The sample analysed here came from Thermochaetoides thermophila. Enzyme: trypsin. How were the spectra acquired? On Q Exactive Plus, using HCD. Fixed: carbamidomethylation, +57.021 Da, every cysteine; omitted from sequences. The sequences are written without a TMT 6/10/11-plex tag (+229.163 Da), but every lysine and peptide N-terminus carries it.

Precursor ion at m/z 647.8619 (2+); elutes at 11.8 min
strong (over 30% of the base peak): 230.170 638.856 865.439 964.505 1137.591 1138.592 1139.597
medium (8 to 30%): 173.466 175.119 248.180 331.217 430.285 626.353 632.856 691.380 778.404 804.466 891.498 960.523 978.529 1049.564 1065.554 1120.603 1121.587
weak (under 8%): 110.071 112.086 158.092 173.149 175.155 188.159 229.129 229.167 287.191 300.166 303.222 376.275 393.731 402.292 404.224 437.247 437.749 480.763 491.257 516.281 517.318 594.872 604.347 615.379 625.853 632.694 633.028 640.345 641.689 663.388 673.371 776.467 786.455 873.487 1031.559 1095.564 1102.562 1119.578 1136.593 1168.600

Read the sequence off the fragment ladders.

The uncharged mass of the precursor at m/z 647.8619 (2+) is 1293.709 Da.

Beginning at water plus a proton (19.018), read the y ions from the C-terminus:
y1 175.119: +156.101 = R
y(n) 404.224: +229.105 = possibly Q + T (order not shown)
y(n) 491.257: +87.033 = S
y(n) 778.404: +287.147 = possibly M + R (order not shown)
y(n) 865.439: +87.035 = S
y(n) 964.505: +99.066 = V
From the last y ion to the intact peptide (MH+): 330.21 = T with the terminal +229.16

Starting from a proton (1.007), the b series reads from the N-terminus:
b1 331.217: +330.210 = T with the terminal +229.16
b2 430.285: +99.068 = V
b3 517.318: +87.033 = S
b4 604.347: +87.029 = S
b5 691.380: +87.033 = S
b6 804.466: +113.086 = L/I
b7 891.498: +87.032 = S
b8 978.529: +87.031 = S
b9 1049.564: +71.035 = A
b10 1120.603: +71.039 = A
Gap from the last b ion to MH+ - H2O: 156.10 = R

The peptide that matches is TVSSSISSAAR, with a calculated mass of 1293.709 Da. Telling L from I takes more than these masses.

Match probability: 99%
Peak labels: 112.086: R-NH3 immonium, 158.092: y_1-NH3, 175.119: y_1, 229.129: y_2-NH3, 230.170: cleaved tag, 300.166: y_3-NH3, 303.222: a_1, 331.217: b_1, 402.292: a_2, 404.224: y_4, 430.285: b_2, 491.257: y_5, 517.318: b_3, 604.347: b_4, 638.856: p-H2O^2, 663.388: a_5, 673.371: b_5-H2O, 691.380: b_5, 776.467: a_6, 778.404: y_8, 786.455: b_6-H2O, 804.466: b_6, 865.439: y_9, 873.487: b_7-H2O, 891.498: b_7, 960.523: b_8-H2O, 964.505: y_10, 978.529: b_8, 1031.559: b_9-H2O, 1049.564: b_9, 1120.603: b_10